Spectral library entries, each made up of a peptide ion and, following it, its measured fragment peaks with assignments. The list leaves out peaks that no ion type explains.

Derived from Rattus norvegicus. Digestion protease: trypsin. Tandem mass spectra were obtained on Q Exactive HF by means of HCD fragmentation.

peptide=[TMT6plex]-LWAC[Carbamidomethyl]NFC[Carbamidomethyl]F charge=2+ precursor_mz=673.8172
<peaks>
<mz>120.081</mz><i>999</i> (imm(F))
<mz>133.043</mz><i>515</i> (imm(C(cam)))
<mz>159.092</mz><i>38</i> (imm(W))
<mz>166.087</mz><i>151</i> (y1)
<mz>230.171</mz><i>204</i> (cleaved tag)
<mz>234.124</mz><i>43</i> (int(NF-CO))
<mz>262.120</mz><i>33</i> (int(NF))
<mz>275.081</mz><i>82</i> (int(C[Carbamidomethyl]N))
<mz>308.107</mz><i>197</i> (y2-H2O)
<mz>315.257</mz><i>43</i> (a1)
<mz>326.117</mz><i>369</i> (y2)
<mz>343.254</mz><i>192</i> (b1)
<mz>422.150</mz><i>62</i> (int(C[Carbamidomethyl]NF))
<mz>529.335</mz><i>218</i> (b2)
<mz>572.375</mz><i>34</i> (a3)
<mz>600.370</mz><i>427</i> (b3)
<mz>732.407</mz><i>58</i> (a4)
<mz>760.402</mz><i>290</i> (b4)
<mz>874.445</mz><i>609</i> (b5)
<mz>1021.515</mz><i>231</i> (b6)
</peaks>
Certainty: 0.99

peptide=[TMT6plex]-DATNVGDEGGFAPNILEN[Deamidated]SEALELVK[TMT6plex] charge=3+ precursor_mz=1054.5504
<peaks>
<mz>120.081</mz><i>399</i> (imm(F))
<mz>212.103</mz><i>508</i> (int(PN))
<mz>230.170</mz><i>125</i> (cleaved tag)
<mz>243.136</mz><i>47</i> (int(LE))
<mz>325.187</mz><i>437</i> (int(PNI))
<mz>345.197</mz><i>50</i> (b1)
<mz>376.276</mz><i>736</i> (y1)
<mz>396.224</mz><i>56</i> (int(APNI))
<mz>438.274</mz><i>140</i> (int(PNIL))
<mz>475.345</mz><i>327</i> (y2)
<mz>517.282</mz><i>63</i> (b3)
<mz>567.317</mz><i>126</i> (int(PNILE))
<mz>588.429</mz><i>346</i> (y3)
<mz>631.324</mz><i>176</i> (b4)
<mz>702.402</mz><i>50</i> (a5)
<mz>717.470</mz><i>361</i> (y4)
<mz>730.394</mz><i>320</i> (b5)
<mz>787.416</mz><i>88</i> (b6)
<mz>830.559</mz><i>252</i> (y5)
<mz>900.013</mz><i>137</i> (y14++)
<mz>901.597</mz><i>215</i> (y6)
<mz>902.434</mz><i>293</i> (b7)
<mz>1030.647</mz><i>186</i> (y7)
<mz>1088.503</mz><i>77</i> (b9)
<mz>1117.683</mz><i>193</i> (y8)
<mz>1145.529</mz><i>370</i> (b10)
<mz>1232.694</mz><i>453</i> (y9)
<mz>1264.606</mz><i>118</i> (a11)
<mz>1292.599</mz><i>461</i> (b11)
<mz>1343.721</mz><i>80</i> (y10-H2O)
<mz>1346.615</mz><i>64</i> (b12-NH3)
<mz>1361.740</mz><i>337</i> (y10)
<mz>1363.636</mz><i>999</i> (b12)
<mz>1474.817</mz><i>226</i> (y11)
<mz>1574.738</mz><i>67</i> (b14)
<mz>1687.799</mz><i>51</i> (b15)
<mz>1799.021</mz><i>129</i> (y14)
</peaks>
Certainty: 0.99

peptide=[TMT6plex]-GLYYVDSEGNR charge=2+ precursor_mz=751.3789
<peaks>
<mz>112.087</mz><i>84</i> (imm(R-NH3))
<mz>136.076</mz><i>57</i> (imm(Y))
<mz>158.092</mz><i>75</i> (y1-NH3)
<mz>175.119</mz><i>444</i> (y1)
<mz>230.170</mz><i>651</i> (cleaved tag)
<mz>272.133</mz><i>76</i> (y2-NH3)
<mz>287.191</mz><i>187</i> (b1)
<mz>329.156</mz><i>96</i> (y3-NH3)
<mz>346.183</mz><i>358</i> (y3)
<mz>372.283</mz><i>138</i> (a2)
<mz>400.276</mz><i>268</i> (b2)
<mz>475.225</mz><i>73</i> (y4)
<mz>535.342</mz><i>59</i> (a3)
<mz>562.258</mz><i>999</i> (y5)
<mz>563.339</mz><i>253</i> (b3)
<mz>677.280</mz><i>65</i> (y6)
<mz>726.406</mz><i>285</i> (b4)
<mz>776.358</mz><i>111</i> (y7)
<mz>825.472</mz><i>154</i> (b5)
<mz>939.415</mz><i>124</i> (y8)
<mz>940.501</mz><i>638</i> (b6)
<mz>1027.520</mz><i>57</i> (b7)
<mz>1102.484</mz><i>163</i> (y9)
<mz>1156.573</mz><i>137</i> (b8)
</peaks>
Certainty: 0.99

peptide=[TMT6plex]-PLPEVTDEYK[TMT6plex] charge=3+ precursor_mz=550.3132
<peaks>
<mz>102.055</mz><i>453</i> (imm(E))
<mz>136.076</mz><i>317</i> (imm(Y))
<mz>230.171</mz><i>527</i> (cleaved tag)
<mz>376.276</mz><i>999</i> (y1)
<mz>412.312</mz><i>97</i> (a2)
<mz>440.308</mz><i>483</i> (b2)
<mz>539.341</mz><i>694</i> (y2)
<mz>638.409</mz><i>100</i> (a4)
<mz>650.375</mz><i>108</i> (y3-H2O)
<mz>666.405</mz><i>868</i> (b4)
<mz>668.384</mz><i>271</i> (y3)
<mz>737.478</mz><i>96</i> (a5)
<mz>765.472</mz><i>284</i> (b5)
<mz>783.406</mz><i>252</i> (y4)
<mz>884.458</mz><i>133</i> (y5)
<mz>981.550</mz><i>96</i> (b7)
</peaks>
Certainty: 0.99